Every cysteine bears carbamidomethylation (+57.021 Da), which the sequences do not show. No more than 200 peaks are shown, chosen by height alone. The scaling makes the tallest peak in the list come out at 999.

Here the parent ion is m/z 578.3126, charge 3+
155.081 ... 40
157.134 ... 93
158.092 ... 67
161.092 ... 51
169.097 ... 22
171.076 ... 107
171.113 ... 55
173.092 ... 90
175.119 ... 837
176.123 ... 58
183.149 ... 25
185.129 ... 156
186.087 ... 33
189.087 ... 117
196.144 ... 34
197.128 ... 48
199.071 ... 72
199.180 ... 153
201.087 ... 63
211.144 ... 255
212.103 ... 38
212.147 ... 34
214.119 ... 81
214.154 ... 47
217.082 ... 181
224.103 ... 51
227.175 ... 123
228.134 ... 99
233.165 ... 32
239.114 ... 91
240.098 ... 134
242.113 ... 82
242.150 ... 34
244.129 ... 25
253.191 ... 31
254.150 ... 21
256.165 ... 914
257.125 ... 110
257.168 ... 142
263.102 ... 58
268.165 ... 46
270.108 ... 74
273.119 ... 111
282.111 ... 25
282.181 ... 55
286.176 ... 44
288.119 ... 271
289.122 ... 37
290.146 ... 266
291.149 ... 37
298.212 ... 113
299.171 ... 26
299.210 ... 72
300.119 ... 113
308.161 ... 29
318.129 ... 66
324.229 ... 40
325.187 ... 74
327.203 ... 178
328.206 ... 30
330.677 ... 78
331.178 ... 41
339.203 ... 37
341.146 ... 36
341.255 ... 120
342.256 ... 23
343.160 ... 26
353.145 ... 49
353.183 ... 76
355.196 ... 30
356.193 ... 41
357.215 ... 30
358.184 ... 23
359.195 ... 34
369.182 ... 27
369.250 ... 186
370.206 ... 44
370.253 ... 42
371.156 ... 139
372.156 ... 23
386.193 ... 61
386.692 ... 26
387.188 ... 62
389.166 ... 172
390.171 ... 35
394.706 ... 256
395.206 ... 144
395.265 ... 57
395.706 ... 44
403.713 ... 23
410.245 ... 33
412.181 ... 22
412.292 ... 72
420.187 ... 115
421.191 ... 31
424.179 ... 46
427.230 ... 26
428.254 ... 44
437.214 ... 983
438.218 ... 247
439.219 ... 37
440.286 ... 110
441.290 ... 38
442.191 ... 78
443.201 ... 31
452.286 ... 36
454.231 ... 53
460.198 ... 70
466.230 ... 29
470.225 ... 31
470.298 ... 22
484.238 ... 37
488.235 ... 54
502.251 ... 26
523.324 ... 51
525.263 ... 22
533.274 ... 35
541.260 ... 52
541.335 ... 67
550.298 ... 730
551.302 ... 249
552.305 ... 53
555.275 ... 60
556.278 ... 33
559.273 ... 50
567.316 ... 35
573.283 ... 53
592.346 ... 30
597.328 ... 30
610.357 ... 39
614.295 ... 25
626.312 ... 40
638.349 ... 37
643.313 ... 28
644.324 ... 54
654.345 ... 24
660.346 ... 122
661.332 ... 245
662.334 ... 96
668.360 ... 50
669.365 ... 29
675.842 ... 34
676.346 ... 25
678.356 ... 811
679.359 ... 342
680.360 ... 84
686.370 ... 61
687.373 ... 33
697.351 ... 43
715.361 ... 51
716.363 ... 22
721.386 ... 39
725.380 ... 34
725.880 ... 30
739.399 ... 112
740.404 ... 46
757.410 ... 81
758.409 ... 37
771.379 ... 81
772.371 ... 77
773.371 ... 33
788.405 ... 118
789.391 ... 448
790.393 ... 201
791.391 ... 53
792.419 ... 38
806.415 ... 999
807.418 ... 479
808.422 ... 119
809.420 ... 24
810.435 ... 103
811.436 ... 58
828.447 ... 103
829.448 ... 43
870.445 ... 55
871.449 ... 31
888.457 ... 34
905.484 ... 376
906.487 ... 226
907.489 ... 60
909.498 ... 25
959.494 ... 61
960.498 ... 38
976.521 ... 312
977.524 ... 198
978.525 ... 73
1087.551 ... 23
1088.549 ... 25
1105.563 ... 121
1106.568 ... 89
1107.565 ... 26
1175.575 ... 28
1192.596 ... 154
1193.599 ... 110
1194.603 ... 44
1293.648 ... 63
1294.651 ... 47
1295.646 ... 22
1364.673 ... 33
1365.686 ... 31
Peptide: AALLATSEAVQQIFDR - 99%
Elemental formula: C76H125N21O25
Calculated mass: 1731.9155 Da
Precursor error: +0.2 ppm
Intensity explained: 79%
Cleavages seen: 13 of 15
From protein: Outer membrane protein, 28Kda (omp28, Q5LTI5)
Residues: 58-73
Observed mass: 1731.916 Da
Order taken from the database: A1-L3
Identified fragments:
- 806.42: y6
- 437.21: y3
- 256.17: b3
- 175.12: y1
- 678.36: y5
- 550.30: y4
- 807.42: y6 isotope
- 789.39: y6-NH3
- 905.48: y7
- 679.36: y5 isotope
- 976.52: y8
- 288.12: internal SEA
- 290.15: y2
- 394.71: y6-H2O 2+
- 551.30: y4 isotope
- 438.22: y3 isotope
- 661.33: y5-NH3
- 906.49: y7 isotope
- 790.39: y6-NH3 isotope
- 977.52: y8 isotope
- 369.25: b4
- 217.08: internal SE
- 389.17: internal ATSE
- 185.13: internal AL
- 1192.60: y10
- 199.18: internal LL-CO
- 395.21: y6-H2O 2+ isotope
- 257.17: b3 isotope
- 227.18: internal LL
- 660.35: y5-H2O
- 1105.56: y9
- 341.26: a4
- 808.42: y6 2nd isotope
- 788.41: y6-H2O
- 189.09: internal TS
- 420.19: y3-NH3
- 300.12: internal TSE-H2O
- 298.21: internal ALL
- 273.12: y2-NH3
- 1193.60: y10 isotope
- 440.29: b5
- 257.13: internal QQ
- 171.08: internal TS-H2O
- 828.45: b9
- 810.44: b9-H2O
- 228.13: internal VQ
- 662.33: y5-NH3 isotope
- 157.13: internal AL-CO
- 173.09: internal AT
- 1106.57: y9 isotope
- 680.36: y5 2nd isotope
- 757.41: b8
- 330.68: y5-H2O 2+
- 270.11: internal SEA-H2O
- 978.53: y8 2nd isotope
- 412.29: a5
- 199.07: internal SE-H2O
- 158.09: y1-NH3
- 541.34: b6
- 318.13: internal TSE
- 1293.65: y11
- 201.09: internal EA
- 387.19: internal SEAV
- 959.49: y8-NH3
- 907.49: y7 2nd isotope
- 176.12: y1 isotope
- 263.10: internal FD
- 811.44: b9-H2O isotope
- 171.11: internal AV
- 791.39: y6-NH3 2nd isotope
- 552.31: y4 2nd isotope
- 161.09: internal TS-CO
- 523.32: b6-H2O
- 214.15: internal QI-CO
- 1294.65: y11 isotope
- 268.17: internal LAT-H2O
- 286.18: internal LAT
- 1194.60: y10 2nd isotope
- 395.71: y6-H2O 2+ 2nd isotope
- 370.21: internal QQI
- 829.45: b9 isotope
- 370.25: b4 isotope
- 356.19: internal VQQ
- 331.18: y5-H2O 2+ isotope
- 155.08: internal AT-H2O
- 610.36: b7-H2O
- 441.29: b5 isotope
- 960.50: y8-NH3 isotope
- 758.41: b8 isotope
- 289.12: internal SEA isotope
- 291.15: y2 isotope
- 439.22: y3 2nd isotope
- 533.27: y4-NH3
- 390.17: internal ATSE isotope
- 242.15: internal QI
- 888.46: y7-NH3
- 1364.67: y12
- 1365.69: y12 isotope
- 421.19: y3-NH3 isotope
- 1175.58: y10-NH3
- 1107.57: y9 2nd isotope
- 427.23: internal AVQQ
- 299.17: internal AVQ
- 909.50: b10-H2O
- 1088.55: y9-H2O isotope
- 809.42: y6 3rd isotope
- 342.26: a4 isotope
- 1087.55: y9-H2O
- 403.71: y6 2+
- 1295.65: y11 2nd isotope

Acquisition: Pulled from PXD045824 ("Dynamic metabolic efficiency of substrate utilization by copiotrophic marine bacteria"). The study's record names Alteromonas macleodii and Ruegeria pomeroyi DSS-3. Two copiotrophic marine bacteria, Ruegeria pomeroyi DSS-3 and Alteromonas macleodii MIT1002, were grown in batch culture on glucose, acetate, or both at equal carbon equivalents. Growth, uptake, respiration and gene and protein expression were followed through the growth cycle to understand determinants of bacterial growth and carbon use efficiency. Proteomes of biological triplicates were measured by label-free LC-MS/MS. Conditions of this sample: strain: DSS-3; material: cells; medium: acetate. Protein digestion was performed with trypsin. Spectra from Orbitrap Fusion.